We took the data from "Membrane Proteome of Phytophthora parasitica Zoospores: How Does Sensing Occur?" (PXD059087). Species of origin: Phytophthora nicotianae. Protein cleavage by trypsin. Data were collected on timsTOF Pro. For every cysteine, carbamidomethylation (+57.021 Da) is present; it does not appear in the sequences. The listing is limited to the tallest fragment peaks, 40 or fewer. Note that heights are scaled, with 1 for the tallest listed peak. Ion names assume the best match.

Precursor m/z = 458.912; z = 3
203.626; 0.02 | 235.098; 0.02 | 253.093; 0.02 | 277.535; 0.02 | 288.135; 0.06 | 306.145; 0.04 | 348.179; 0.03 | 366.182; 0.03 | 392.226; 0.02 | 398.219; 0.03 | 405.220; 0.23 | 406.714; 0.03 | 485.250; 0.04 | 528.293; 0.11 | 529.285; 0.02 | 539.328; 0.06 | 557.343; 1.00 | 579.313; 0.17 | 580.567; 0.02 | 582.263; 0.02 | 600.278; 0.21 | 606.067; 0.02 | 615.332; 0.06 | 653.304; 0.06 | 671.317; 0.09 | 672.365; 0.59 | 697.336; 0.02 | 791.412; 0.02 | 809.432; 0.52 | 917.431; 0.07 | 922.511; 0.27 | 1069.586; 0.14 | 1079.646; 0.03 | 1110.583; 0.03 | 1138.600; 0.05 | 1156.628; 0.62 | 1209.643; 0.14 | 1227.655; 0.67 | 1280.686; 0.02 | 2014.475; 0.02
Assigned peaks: 253.093 = internal HD; 288.135 = b3-H2O; 306.145 = b3; 366.182 = internal LHD; 398.219 = internal FLH; 405.220 = y7++; 485.250 = internal SFLH; 539.328 = y5-H2O; 557.343 = y5; 672.365 = y6; 791.412 = y7-H2O; 809.432 = y7; 922.511 = y8; 1069.586 = y9; 1138.600 = y10-H2O; 1156.628 = y10; 1209.643 = y11-H2O; 1227.655 = y11
Top candidate: FASFLHDPTIAR
Estimated probability: 99%
Other candidates: none in contention
Mods: none
Elemental formula: C64H95N17O17
Calculated mass: 1373.7092 Da
Intensity explained: 80%